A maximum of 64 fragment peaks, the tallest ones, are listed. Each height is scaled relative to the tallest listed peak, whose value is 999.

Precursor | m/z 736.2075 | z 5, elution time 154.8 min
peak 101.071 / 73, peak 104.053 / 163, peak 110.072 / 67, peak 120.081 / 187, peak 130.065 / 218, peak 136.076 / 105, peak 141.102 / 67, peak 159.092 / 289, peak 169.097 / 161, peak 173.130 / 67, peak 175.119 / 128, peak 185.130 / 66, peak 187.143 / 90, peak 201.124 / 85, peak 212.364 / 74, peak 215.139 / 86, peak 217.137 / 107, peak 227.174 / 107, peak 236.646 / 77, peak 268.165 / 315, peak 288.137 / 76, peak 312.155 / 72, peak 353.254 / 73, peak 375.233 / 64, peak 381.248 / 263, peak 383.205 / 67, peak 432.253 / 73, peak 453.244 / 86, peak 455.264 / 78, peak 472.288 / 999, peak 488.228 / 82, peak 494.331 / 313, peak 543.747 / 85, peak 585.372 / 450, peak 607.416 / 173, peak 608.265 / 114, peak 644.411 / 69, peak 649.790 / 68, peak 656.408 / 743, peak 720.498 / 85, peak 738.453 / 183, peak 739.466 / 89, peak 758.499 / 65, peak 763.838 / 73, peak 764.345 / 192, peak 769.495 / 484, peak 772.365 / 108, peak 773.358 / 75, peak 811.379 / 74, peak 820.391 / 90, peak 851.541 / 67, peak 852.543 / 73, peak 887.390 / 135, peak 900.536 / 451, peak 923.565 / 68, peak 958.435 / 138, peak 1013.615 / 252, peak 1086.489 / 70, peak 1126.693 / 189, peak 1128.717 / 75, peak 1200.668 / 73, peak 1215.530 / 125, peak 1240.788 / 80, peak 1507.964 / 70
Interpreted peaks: 175.119 [y1 +R], 375.233 [y3 +SL], 472.288 [y4 +P], 236.646 [y4^2], 585.372 [y5 +L], 656.408 [y6 +A], 769.495 [y7 +I], 900.536 [y8 +M], 1013.615 [y9 +I], 1126.693 [y10 +L], 215.139 [b2 +LT], 453.244 [b4 +HT], 772.365 [b7 +STM], 887.390 [b8 +D], 958.435 [b9 +A], 1086.489 [b10 +Q], 543.747 [b10^2], 1215.530 [b11 +E], 608.265 [b11^2], 455.264 [y4-NH3], 312.155 [b6-H2O^2], 763.838 [b14-H2O^2], 764.345 [b14-NH3^2], 820.391 [b15-H2O^2], 187.143 [a2], 141.102 [int PA-CO], 169.097 [int PA], 173.130 [int SL-CO], 185.130 [int IA], 201.124 [int SL], 227.174 [int IL], 268.165 [int PAV], 381.248 [int LPAV], 494.331 [int PAVIL], 607.416 [int PAVILI], 101.071 [imm(Q)], 104.053 [imm(M)], 110.072 [imm(H)], 159.092 [imm(W)]
Top hit: LTHTSTMDAQEVETIWTILPAVILIMIALPSLR [firm]
Formula: C167H278N40O48S2 | Precursor mass error: +0.7 ppm | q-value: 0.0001 | Protein: Cytochrome c oxidase subunit 2 (Mtco2, P00405) | Protein positions: 50-82 | Organism: Mus musculus | Order not shown by the fragments: L1-T2, H3-T4, S5-M7, V12-I23, S31-L32

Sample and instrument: This one is from Mus musculus. Label-free quantitative proteomics of integral membrane fractions from brain and other organs of adult wild-type mice, used to compare the abundance of calcium transport systems (PMCA, NCX, SERCA) across tissues. There is one run per tissue. Conditions of this sample: genotype: wild type; material: kidney; extract: integral membrane fraction (carbonate-extracted); time: adult. Protease: trypsin.